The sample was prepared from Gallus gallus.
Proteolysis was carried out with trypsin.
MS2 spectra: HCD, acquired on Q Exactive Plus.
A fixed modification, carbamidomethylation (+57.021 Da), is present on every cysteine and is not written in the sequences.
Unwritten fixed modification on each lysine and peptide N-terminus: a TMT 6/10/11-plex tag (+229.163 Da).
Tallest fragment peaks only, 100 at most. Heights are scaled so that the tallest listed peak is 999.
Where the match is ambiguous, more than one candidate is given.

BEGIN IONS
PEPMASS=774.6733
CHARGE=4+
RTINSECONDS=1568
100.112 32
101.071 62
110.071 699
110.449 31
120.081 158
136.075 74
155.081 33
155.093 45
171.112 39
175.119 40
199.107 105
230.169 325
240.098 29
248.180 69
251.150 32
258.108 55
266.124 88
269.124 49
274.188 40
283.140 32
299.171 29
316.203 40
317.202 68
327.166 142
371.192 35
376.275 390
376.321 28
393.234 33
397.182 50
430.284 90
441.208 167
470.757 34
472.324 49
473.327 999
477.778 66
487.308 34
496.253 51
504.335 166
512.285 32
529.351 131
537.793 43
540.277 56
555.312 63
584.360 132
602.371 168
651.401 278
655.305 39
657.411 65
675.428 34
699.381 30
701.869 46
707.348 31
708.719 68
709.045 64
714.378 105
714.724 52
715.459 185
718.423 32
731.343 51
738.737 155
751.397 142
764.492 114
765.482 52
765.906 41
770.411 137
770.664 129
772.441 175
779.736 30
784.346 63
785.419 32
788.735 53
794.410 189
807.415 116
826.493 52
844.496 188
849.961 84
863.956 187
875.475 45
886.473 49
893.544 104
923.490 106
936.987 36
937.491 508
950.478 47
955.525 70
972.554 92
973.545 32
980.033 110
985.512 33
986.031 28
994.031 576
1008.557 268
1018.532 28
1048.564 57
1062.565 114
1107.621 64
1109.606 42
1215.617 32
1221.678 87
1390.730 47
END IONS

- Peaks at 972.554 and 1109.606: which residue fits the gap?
  The distance between the peaks is 137.052, which fits the residue mass of histidine (H), 137.059.

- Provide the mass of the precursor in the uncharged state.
  A neutral mass of 3094.664 Da follows from (m/z − 1.00728) × 4.

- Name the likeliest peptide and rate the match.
  SLVQN[Deamidated]NCLSRPNIFLHQEIEPK
Assignment confidence: 0.95

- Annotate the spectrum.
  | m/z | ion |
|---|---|
| 376.275 | y1+ +K |
| 473.327 | y2+ +P |
| 602.371 | y3+ +E |
| 715.459 | y4+ +I |
| 844.496 | y5+ +E |
| 972.554 | y6+ +Q |
| 1109.606 | y7+ +H |
| 555.312 | y7++ |
| 317.202 | b1+ +S |
| 430.284 | b2+ +L |
| 529.351 | b3+ +V |
| 657.411 | b4+ +Q |
| 772.441 | b5+ +N[Deamidated] |
| 886.473 | b6+ +N |
| 701.869 | b10++ |
| 807.415 | b12++ +PN |
| 863.956 | b13++ +I |
| 937.491 | b14++ +F |
| 994.031 | b15++ +L |
| 1062.565 | b16++ +H |
| 751.397 | b17+++ +Q |
| 794.410 | b18+++ +E |
| 584.360 | y3-H2O+ |
| 826.493 | y5-H2O+ |
| 955.525 | y6-NH3+ |
| 477.778 | y6-H2O++ |
| 985.512 | b15-NH3++ |
| 770.411 | prec-NH3++++ |
| 240.098 | int. QE-H2O |
| 251.150 | int. LH |
| 258.108 | int. QE |
| 266.124 | int. HQ |
| 371.192 | int. QEI |
| 101.071 | Imm-Q |
| 110.071 | Imm-H |
| 120.081 | Imm-F |
| 230.169 | intact tag |
| 770.664 | prec-NH3++++ isotope |

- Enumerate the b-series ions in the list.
  b1, b2, b3, b4, b5, b6, b10, b12, b13, b14, b15, b16, b17 and b18.

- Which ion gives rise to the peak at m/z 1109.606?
  The ion at m/z 1109.606 is y7+, corresponding to the last 7 residues (HQEIEPK), charge 1+.

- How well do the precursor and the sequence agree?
  Since the calculated m/z is 774.6733, the error works out to +0.1 ppm.

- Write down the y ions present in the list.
  y1, y2, y3, y4, y5, y6 and y7.